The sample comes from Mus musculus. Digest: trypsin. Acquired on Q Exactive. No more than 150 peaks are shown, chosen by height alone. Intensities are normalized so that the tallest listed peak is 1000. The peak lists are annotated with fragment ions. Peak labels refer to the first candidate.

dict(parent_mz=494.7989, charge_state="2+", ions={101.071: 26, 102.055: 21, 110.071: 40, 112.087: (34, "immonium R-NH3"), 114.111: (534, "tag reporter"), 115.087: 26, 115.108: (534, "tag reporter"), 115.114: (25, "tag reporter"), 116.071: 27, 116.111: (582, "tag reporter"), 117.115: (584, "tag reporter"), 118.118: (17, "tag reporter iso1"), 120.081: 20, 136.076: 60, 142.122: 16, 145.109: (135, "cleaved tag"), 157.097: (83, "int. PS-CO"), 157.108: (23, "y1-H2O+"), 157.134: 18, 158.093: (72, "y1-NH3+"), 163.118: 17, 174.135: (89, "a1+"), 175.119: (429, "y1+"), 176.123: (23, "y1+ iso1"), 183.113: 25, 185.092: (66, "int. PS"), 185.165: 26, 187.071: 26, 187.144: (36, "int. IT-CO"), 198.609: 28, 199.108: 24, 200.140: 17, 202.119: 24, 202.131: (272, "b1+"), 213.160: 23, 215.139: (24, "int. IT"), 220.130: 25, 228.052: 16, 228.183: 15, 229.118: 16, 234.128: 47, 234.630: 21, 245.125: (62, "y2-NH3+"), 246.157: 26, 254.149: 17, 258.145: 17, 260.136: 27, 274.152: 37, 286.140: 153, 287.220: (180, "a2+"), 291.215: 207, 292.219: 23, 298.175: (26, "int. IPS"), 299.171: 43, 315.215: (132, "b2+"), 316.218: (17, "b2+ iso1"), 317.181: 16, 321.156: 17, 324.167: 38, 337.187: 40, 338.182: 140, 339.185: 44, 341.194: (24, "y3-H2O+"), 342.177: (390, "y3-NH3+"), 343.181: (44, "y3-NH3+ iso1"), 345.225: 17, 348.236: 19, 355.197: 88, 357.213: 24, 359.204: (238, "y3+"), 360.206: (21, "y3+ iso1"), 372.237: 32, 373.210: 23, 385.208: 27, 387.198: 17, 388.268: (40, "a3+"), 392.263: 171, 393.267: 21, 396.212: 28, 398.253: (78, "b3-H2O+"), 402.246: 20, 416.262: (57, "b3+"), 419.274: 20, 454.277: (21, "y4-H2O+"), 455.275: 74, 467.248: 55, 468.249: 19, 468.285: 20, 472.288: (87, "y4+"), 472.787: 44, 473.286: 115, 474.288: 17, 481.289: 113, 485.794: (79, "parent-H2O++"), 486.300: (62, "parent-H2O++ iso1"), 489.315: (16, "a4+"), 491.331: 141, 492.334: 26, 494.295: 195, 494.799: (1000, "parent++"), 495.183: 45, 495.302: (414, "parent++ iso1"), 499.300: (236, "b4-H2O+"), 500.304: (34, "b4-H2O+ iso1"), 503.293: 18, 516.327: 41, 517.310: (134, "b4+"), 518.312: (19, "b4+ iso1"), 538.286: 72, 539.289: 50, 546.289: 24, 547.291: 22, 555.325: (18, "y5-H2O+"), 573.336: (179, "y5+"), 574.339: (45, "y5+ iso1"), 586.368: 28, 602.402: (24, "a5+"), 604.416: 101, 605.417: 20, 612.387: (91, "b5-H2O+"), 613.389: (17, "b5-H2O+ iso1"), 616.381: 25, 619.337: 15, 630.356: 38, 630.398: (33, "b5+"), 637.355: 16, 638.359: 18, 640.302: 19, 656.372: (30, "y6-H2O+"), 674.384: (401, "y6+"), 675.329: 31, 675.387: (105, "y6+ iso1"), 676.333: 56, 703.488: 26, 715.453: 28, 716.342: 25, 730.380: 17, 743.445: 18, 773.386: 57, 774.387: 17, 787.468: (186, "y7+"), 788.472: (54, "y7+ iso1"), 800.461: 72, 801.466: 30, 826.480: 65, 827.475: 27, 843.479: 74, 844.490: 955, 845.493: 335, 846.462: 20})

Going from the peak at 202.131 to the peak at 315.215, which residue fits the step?
The separation is 113.084, consistent with leucine or isoleucine (L/I) at residue mass 113.084.

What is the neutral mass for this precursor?
In daltons, 987.583, from (m/z − 1.00728) × 2.

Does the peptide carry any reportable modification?
Yes - an iTRAQ 4-plex tag on the N-terminus.

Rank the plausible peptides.
* (itraq4)-GITTIPSR [very high]

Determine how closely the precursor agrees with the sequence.
-0.2 ppm, based on a calculated m/z of 494.7990.

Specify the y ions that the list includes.
y1, y3, y4, y5, y6 and y7.

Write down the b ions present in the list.
b1, b2, b3, b4 and b5.